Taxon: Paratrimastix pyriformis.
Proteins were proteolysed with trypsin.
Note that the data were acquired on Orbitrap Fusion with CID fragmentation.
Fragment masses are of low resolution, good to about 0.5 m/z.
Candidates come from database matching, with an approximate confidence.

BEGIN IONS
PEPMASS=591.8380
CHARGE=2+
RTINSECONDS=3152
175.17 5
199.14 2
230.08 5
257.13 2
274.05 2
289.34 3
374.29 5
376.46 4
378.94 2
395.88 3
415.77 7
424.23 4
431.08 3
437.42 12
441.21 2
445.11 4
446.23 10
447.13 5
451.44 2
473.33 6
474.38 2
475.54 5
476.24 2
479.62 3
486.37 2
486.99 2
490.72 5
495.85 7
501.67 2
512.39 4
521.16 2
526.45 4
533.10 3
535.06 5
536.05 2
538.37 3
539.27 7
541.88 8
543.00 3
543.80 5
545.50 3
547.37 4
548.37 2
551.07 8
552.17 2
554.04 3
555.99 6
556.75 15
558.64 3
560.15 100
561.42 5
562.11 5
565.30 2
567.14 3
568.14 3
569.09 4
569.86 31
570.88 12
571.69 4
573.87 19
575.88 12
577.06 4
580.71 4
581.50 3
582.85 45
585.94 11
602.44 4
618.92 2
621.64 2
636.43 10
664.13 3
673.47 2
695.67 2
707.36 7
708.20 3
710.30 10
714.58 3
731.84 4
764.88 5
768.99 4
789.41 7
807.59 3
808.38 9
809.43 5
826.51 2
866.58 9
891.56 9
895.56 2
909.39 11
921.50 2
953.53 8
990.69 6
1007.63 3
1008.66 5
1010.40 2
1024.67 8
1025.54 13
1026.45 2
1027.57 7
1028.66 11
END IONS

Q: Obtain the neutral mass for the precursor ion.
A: Multiplying (m/z − 1.00728) by 2 gives a neutral mass of 1181.661 Da.

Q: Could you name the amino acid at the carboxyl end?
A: Arginine, R.

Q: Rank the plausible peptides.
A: (tmt)-SGVYATTVR (99%)

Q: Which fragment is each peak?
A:
y1: 175.17
y4: 476.24
y6: 710.30
y8: 866.58
b3: 473.33
b4: 636.43
b5: 707.36
b6: 808.38
b7: 909.39
y2-NH3: 257.13
b7-H2O: 891.56
parent-H2O²⁺: 582.85
b3 isotope: 474.38
b5 isotope: 708.20

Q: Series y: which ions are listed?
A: y1, y4, y6 and y8.